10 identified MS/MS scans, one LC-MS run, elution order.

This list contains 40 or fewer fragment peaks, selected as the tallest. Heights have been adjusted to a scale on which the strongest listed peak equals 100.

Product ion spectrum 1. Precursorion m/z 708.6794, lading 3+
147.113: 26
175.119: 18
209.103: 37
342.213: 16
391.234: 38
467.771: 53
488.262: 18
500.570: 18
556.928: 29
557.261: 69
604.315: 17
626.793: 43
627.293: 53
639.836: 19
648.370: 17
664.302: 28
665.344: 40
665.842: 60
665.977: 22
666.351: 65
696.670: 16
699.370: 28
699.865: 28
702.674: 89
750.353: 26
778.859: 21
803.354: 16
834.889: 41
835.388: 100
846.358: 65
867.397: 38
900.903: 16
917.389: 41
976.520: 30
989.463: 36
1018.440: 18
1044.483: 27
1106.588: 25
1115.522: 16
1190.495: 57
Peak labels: y1 +K 147.113 | y3 +PF 391.234 | y5 +EK 648.370 | y8²⁺ +GTK 467.771 | y10 +GD 1106.588 | y11²⁺ +T 604.315 | y12²⁺ +A 639.836 | b8 846.358 | b9 +A 917.389 | b10 +T 1018.440 | b12 +GD 1190.495 | b16²⁺ 803.354 | b17²⁺ +K 867.397 | b19²⁺ +PF 989.463 | precursor-H2O³⁺ 702.674
Candidate: VSDREGSDATGDGTKEKPFK [high]
Precursor mass error: +1.5 ppm

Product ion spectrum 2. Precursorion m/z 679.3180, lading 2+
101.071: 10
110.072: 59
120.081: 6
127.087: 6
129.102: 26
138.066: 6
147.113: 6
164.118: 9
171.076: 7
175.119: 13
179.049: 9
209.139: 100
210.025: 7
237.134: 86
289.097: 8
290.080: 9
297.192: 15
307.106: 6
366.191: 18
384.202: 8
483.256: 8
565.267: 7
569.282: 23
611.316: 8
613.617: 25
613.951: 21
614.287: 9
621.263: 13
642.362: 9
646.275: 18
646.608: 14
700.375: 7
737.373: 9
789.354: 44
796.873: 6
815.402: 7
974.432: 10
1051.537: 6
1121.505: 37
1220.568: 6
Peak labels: y1 +C(+57.02) 179.049 | y2 +Q 307.106 | y5 +KAD 621.263 | y7 +PA 789.354 | y9 +GQ 974.432 | y10 +F 1121.505 | y11 +V 1220.568 | b2 +HV 237.134 | b3 +F 384.202 | b5 +GQ 569.282 | b7 +PA 737.373 | b10 +KAD 1051.537 | y2-H2O 289.097 | y2-NH3 290.080 | b3-H2O 366.191 | a2 209.139 | int. PAK 297.192 | int. PAKAD 483.256 | int. PAKADQ 611.316 | Imm-Q 101.071 | Imm-H 110.072 | Imm-F 120.081
Candidate: HVFGQPAKADQC(+57.02) [very high]
Precursor mass error: -2.2 ppm

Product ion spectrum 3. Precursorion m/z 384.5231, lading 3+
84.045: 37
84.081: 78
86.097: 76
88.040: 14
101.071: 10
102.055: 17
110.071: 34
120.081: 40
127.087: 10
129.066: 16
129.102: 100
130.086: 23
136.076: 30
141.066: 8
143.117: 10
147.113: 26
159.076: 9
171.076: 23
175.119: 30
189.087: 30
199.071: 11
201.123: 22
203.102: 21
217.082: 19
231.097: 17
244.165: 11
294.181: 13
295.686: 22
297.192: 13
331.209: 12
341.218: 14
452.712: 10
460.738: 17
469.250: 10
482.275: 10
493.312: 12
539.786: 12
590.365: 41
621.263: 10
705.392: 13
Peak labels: y1 +K 147.113 | y2 +F 294.181 | y4 +AK 493.312 | y5 +P 590.365 | y5²⁺ 295.686 | y6 +D 705.392 | b2 +TD 217.082 | y1-H2O 129.102 | y1-NH3 130.086 | b2-H2O 199.071 | a2 189.087 | int. PAK 297.192 | Imm-E-H2O 84.045 | Imm-K-NH3 84.081 | Imm-D 88.040 | Imm-E 102.055 | Imm-F 120.081
Candidate: TDTEDPAKFK [very high]
Precursor mass error: -2.7 ppm

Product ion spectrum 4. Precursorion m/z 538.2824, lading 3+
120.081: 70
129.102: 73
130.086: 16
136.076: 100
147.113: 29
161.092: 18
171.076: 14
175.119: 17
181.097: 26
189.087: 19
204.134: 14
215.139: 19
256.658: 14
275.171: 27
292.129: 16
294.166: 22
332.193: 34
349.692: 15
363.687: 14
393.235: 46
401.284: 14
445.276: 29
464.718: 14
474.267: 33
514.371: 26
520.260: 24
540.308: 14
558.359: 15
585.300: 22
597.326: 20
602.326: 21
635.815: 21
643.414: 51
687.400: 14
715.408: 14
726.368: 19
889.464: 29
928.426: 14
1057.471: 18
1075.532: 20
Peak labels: y1 +K 147.113 | y2 +G 204.134 | y3 +A 275.171 | y5 +AQ 474.267 | y6 +Q 602.326 | y7 +L 715.408 | b2 +YQ 292.129 | y1-H2O 129.102 | y1-NH3 130.086 | y6-NH3 585.300 | y7-NH3²⁺ 349.692 | y10-NH3 1075.532 | Imm-F 120.081 | Imm-Y 136.076
Candidate: YQTKFETLQAQAGK [very high]
Precursor mass error: -0.2 ppm

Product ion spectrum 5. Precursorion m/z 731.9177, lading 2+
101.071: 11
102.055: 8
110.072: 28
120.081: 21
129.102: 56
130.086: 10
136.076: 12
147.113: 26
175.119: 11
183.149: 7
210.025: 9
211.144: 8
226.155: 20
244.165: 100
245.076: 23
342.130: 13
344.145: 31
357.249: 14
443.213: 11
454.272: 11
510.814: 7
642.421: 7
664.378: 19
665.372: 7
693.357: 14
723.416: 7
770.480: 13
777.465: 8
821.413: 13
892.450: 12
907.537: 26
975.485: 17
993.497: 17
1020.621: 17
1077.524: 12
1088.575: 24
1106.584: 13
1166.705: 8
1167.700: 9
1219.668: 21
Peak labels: y1 +K 147.113 | y2 +P 244.165 | y3 +L 357.249 | y6 +ATI 642.421 | y7 +Q 770.480 | y8 +H 907.537 | y8²⁺ 454.272 | y9 +L 1020.621 | y9²⁺ 510.814 | b2 +ED 245.076 | b3 +V 344.145 | b4 +V 443.213 | b6 +LH 693.357 | b7 +Q 821.413 | b8 +A 892.450 | b9 +T 993.497 | b10 +I 1106.584 | b11 +L 1219.668 | y1-H2O 129.102 | y1-NH3 130.086 | y2-H2O 226.155 | b9-H2O 975.485 | b10-H2O 1088.575 | a1 102.055 | int. LP-CO 183.149 | int. LP 211.144 | Imm-Q 101.071 | Imm-H 110.072
Candidate: EDVVLHQATILPK [very high]
Precursor mass error: +1.2 ppm

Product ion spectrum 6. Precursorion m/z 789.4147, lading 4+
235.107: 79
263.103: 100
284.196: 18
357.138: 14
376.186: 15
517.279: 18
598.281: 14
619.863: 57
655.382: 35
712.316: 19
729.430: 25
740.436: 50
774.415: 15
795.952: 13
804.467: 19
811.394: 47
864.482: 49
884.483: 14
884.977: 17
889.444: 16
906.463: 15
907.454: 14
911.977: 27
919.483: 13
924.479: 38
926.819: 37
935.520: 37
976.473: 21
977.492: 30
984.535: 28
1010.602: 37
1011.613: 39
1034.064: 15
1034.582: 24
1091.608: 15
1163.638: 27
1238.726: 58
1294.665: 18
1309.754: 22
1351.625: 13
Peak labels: y12 1238.726 | y12²⁺ 619.863 | y13 +A 1309.754 | y13²⁺ 655.382 | y15²⁺ +GL 740.436 | y16²⁺ +Q 804.467 | y17²⁺ +C(+57.02) 884.483 | y19²⁺ +IS 984.535 | y20²⁺ +V 1034.064 | y27³⁺ 926.819 | b2 +DF 263.103 | b3 +I 376.186 | y16-NH3²⁺ 795.952 | y18-NH3²⁺ 919.483 | a2 235.107 | int. PGSD 357.138 | int. PGSDQL 598.281 | y17²⁺ isotope 884.977
Candidate: DFIPGSDQLNVISC(+57.02)QGLAPSQGRPGLSLVK via the M+1 peak [high]

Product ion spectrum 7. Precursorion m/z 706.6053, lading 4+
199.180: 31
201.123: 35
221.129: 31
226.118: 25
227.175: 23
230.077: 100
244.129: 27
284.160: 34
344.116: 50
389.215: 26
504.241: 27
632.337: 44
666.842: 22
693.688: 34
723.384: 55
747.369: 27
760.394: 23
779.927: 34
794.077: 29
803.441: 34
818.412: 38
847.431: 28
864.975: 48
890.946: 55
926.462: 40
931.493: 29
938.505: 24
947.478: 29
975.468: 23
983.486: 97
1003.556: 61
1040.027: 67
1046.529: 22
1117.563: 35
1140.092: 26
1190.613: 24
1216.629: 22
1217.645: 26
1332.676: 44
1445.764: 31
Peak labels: y3 +VDR 389.215 | y4 +D 504.241 | y5 +K 632.337 | y6 +W 818.412 | y7 +L 931.493 | y8 +D 1046.529 | y9 +A 1117.563 | y10 +V 1216.629 | y14²⁺ 847.431 | y15²⁺ +S 890.946 | y16²⁺ +A 926.462 | y17²⁺ +N 983.486 | y18²⁺ +L 1040.027 | y18³⁺ 693.688 | y20²⁺ +SL 1140.092 | y20³⁺ 760.394 | y21²⁺ +T 1190.613 | y21³⁺ 794.077 | b2 +ND 230.077 | b3 +N 344.116 | int. LL-CO 199.180 | int. VT 201.123 | int. LL 227.175 | int. DK 244.129
Candidate: NDNVTSLLNASSDKFVADLWKDVDR via the M+1 peak [high]

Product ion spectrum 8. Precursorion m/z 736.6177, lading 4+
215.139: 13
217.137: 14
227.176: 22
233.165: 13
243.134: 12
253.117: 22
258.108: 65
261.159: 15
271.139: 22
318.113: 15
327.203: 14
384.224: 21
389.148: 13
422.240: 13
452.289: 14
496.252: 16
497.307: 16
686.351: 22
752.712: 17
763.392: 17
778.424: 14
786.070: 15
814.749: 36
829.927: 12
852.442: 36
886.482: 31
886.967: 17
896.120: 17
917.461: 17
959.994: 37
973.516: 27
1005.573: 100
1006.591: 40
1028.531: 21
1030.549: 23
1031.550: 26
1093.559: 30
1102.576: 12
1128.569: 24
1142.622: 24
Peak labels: y4 496.252 | y9 1005.573 | y10 +H 1142.622 | y14²⁺ 829.927 | y16²⁺ +FL 959.994 | y17²⁺ +H 1028.531 | y19²⁺ +AE 1128.569 | y19³⁺ 752.712 | y21³⁺ +SV 814.749 | y22³⁺ +L 852.442 | y23³⁺ +M 896.120 | b3 +AGE 258.108 | b4 +M 389.148 | int. LE-CO 215.139 | int. FL-CO 233.165 | int. LE 243.134 | int. FL 261.159 | int. GEM 318.113
Candidate: AGEMLSVAEHFLEQQMHPTVVISAYR [high]
Precursor mass error: -0.1 ppm

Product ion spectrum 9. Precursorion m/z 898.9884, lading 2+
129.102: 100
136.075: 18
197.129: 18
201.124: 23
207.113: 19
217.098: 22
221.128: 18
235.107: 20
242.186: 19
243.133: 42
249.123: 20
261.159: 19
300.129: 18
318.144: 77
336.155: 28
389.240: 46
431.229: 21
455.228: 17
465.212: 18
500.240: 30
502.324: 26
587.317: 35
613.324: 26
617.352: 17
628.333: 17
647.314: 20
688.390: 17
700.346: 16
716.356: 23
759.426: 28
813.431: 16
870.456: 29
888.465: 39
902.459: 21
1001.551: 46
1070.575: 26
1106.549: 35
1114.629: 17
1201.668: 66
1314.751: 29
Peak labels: y3 +KEL 389.240 | y4 +L 502.324 | y5 +D 617.352 | y6 +A 688.390 | y7 +A 759.426 | y8 +E 888.465 | y9 +L 1001.551 | y10 +L 1114.629 | y11 +S 1201.668 | y12 +L 1314.751 | b2 +FS 235.107 | b3 +T 336.155 | y2-H2O 243.133 | y8-H2O 870.456 | b2-H2O 217.098 | b3-H2O 318.144 | b4-H2O 465.212 | a2 207.113 | int. LS 201.124 | int. TF-CO 221.128 | int. LK 242.186 | int. TF 249.123 | int. FL 261.159
Candidate: FSTFLSLLEAADLKEL [very high]
Precursor mass error: +0.8 ppm

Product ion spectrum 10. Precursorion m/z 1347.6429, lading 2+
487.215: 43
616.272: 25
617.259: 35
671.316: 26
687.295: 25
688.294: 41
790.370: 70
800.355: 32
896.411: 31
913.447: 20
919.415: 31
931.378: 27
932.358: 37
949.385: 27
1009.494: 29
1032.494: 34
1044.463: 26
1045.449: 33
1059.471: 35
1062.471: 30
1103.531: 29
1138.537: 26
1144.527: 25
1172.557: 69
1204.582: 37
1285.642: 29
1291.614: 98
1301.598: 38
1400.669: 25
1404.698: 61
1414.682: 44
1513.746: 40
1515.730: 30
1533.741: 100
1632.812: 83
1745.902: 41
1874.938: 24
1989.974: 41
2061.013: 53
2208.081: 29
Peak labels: y6 790.370 | y7 +E 919.415 | y8 +L 1032.494 | y9 +A 1103.531 | y10 +T 1204.582 | y11 +S 1291.614 | y12 +L 1404.698 | y13 +E 1533.741 | y14 +V 1632.812 | y15 +L 1745.902 | y16 +E 1874.938 | y17 +D 1989.974 | y18 +A 2061.013 | y19 +F 2208.081 | b5 487.215 | b9 949.385 | b10 +L 1062.471 | y13-H2O 1515.730 | b6-H2O 616.272 | b6-NH3 617.259 | b7-NH3 688.294 | b9-H2O 931.378 | b9-NH3 932.358 | b10-H2O 1044.463 | b10-NH3 1045.449
Candidate: GVDNTFADELVELSTALEHQEYIT [very high]
Precursor mass error: +0.2 ppm

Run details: Sample species: Homo sapiens. Recorded for this sample: material: lung tissue; clinical group: adjacent non-malignant lung tissue; method: nanoLC-MS/MS, Q Exactive Plus, data-dependent, label-free. Fragmentation mode: HCD.